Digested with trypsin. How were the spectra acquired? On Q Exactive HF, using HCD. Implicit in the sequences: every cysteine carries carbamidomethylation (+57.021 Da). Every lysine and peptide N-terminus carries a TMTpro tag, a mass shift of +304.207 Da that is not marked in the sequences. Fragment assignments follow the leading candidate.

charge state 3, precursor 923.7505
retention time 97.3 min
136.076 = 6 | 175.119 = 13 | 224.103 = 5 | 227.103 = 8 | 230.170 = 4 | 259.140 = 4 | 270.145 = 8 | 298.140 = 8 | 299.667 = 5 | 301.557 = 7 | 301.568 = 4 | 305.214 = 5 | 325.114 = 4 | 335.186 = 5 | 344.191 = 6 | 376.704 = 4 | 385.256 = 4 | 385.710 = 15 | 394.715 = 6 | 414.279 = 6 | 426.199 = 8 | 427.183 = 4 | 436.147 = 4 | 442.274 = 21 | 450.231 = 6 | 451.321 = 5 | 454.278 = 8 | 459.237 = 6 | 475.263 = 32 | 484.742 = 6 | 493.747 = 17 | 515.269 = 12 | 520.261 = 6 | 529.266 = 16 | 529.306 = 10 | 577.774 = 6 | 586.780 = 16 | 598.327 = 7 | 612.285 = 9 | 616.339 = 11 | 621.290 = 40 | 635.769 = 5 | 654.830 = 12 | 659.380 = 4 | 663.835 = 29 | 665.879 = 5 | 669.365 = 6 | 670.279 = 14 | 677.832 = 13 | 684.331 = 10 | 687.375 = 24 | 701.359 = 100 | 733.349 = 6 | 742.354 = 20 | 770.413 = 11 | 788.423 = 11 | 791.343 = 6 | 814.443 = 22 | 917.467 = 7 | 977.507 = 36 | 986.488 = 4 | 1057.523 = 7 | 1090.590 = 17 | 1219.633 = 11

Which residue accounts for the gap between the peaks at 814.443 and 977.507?
Spacing 163.064 -> tyrosine (Y), residue mass 163.063.

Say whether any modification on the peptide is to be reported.
Yes, phosphorylation on S7 and phosphorylation on S10.

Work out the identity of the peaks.
* 136.076 = immonium Y
* 175.119 = y1
* 227.103 = int. PE
* 259.140 = y2-NH3
* 298.140 = int. PEA
* 299.667 = b3-H2O 2+
* 305.214 = intact tag
* 335.186 = b4-H2O 2+
* 344.191 = b4 2+
* 385.710 = b5-H2O 2+
* 394.715 = b5 2+
* 414.279 = a1
* 426.199 = int. PEAQ
* 442.274 = b1
* 450.231 = b6-H2O 2+
* 459.237 = b6 2+
* 475.263 = y4
* 493.747 = b7-H3PO4 2+
* 529.266 = b8-H3PO4 2+
* 529.306 = b2
* 586.780 = b9-H3PO4 2+
* 598.327 = b3-H2O
* 616.339 = b3
* 635.769 = b9 2+
* 659.380 = a4
* 669.365 = b4-H2O
* 670.279 = b10-H3PO4 2+
* 684.331 = y6-NH3
* 687.375 = b4
* 701.359 = y6
* 770.413 = b5-H2O
* 788.423 = b5
* 791.343 = b12-H3PO4 2+
* 814.443 = y7
* 917.467 = b6
* 977.507 = y8
* 986.488 = b7-H3PO4
* 1057.523 = b8-H3PO4
* 1090.590 = y9
* 1219.633 = y10

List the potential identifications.
HSSATES(+79.97)ADS(+79.97)IEIYIPEAQTR (confidence 99%)

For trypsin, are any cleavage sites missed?
No missed sites.

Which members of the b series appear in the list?
b1, b2, b3, b4, b5, b6 and b9.

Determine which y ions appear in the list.
y1, y4, y6, y7, y8, y9 and y10.

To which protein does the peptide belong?
Disks large-associated protein 3 (Dlgap3, Q6PFD5), residues 956 to 976.